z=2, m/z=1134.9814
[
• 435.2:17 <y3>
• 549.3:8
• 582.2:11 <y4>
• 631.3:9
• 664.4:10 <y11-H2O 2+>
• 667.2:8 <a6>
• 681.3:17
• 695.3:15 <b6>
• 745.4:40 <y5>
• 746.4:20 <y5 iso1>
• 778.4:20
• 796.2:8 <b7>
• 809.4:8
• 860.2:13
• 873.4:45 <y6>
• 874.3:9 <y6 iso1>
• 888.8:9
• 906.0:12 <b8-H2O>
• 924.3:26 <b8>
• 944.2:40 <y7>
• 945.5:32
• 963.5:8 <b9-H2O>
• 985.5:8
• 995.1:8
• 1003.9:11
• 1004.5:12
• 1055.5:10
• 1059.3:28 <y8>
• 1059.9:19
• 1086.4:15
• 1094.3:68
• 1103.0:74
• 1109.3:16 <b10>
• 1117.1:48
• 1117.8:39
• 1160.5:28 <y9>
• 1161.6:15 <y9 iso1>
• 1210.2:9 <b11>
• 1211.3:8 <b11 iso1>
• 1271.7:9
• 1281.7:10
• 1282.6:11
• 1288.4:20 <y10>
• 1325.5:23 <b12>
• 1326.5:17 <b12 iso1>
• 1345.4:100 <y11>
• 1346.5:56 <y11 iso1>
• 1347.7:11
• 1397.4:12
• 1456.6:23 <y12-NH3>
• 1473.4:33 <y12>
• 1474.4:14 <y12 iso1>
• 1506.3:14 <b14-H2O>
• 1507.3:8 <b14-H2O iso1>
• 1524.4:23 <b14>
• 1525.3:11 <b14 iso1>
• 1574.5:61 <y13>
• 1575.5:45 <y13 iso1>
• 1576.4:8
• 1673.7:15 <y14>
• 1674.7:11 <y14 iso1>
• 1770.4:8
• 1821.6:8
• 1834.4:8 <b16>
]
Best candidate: DM[+31.9898]GEMVTQGQTDAQYM[+15.9949]FLR (prob. 45%); else DMGEM[+31.9898]VTQGQTDAQYM[+15.9949]FLR (prob. 40%)
Source protein: Spectrin beta chain, non-erythrocytic 1 (SPTBN1, Q01082) | Residues: 1123-1141 | Precursor neutral mass: 2267.948 Da

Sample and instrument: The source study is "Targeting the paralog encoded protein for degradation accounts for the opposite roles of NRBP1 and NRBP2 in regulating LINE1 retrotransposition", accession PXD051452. Sample source (organism): Homo sapiens. Experimental condition: strain: MCF-7; material: cells; extract: immunoprecipitate, in-gel trypsin digest. The protease used was trypsin. The fragment scans are low resolution (about ±0.5 m/z).